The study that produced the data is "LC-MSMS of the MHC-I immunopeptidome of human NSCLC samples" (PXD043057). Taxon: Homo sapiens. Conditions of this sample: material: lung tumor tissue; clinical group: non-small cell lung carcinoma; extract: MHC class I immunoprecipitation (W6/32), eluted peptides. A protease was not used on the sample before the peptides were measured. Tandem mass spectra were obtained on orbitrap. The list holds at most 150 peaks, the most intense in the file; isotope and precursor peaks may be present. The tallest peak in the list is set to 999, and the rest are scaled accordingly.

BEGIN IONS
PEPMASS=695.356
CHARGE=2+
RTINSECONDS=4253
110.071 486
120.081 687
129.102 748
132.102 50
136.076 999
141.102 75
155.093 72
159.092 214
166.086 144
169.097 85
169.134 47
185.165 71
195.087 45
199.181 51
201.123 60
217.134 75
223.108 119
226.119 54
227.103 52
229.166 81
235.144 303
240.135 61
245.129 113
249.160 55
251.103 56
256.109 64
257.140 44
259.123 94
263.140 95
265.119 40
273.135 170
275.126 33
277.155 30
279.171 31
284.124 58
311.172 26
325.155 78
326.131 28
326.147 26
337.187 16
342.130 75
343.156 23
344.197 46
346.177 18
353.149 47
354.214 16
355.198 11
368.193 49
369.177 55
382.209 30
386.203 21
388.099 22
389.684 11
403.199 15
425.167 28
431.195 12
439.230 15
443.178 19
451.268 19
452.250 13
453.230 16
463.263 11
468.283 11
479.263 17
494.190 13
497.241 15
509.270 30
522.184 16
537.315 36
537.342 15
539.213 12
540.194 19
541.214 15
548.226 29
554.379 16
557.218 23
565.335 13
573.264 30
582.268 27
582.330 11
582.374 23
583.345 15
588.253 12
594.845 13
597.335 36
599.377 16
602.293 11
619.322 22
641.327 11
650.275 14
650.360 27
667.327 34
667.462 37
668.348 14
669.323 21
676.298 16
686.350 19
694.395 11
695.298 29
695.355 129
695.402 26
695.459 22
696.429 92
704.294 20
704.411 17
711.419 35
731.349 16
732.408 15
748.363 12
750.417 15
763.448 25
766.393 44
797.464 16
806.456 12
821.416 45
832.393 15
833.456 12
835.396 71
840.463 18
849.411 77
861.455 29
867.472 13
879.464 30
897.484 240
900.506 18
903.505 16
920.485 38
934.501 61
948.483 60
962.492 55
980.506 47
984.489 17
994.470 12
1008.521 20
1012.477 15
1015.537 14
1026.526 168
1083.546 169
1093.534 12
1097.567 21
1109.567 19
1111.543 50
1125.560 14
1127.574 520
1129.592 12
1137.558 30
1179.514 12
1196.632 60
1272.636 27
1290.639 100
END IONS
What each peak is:
166.09,y1 +F
279.17,y2 +L
711.42,y5 +RLY
840.46,y6 +E
897.48,y7 +G
1026.53,y8 +E
1127.57,y9 +T
1290.64,y10 +Y
263.14,b2 +VY
835.40,b7
948.48,b8 +L
1111.54,b9 +Y
1008.52,y8-H2O
1109.57,y9-H2O
1272.64,y10-H2O
245.13,b2-H2O
346.18,b3-H2O
1093.53,b9-H2O
235.14,a2
920.49,a8
1083.55,a9
686.35,prec-H2O^2
695.36,prec^2
249.16,LY-CO internal
265.12,YT internal
277.16,LY internal
120.08,immonium F
136.08,immonium Y
Interpretation: VYTEGERLYLF
Chance of being right: 0.99
Could also be: -
Modified residues: none | Formula: C66H96N14O19 | Monoisotopic mass: 1388.6976 Da | Share of listed intensity explained: 44% | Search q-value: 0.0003 | Protein: Arf-GAP with Rho-GAP domain, ANK repeat and PH domain-containing protein 1 (ARAP1, Q96P48) | Position in protein: 820-830 | Precursor neutral mass: 1388.697 Da | Residues whose order the peaks leave open: none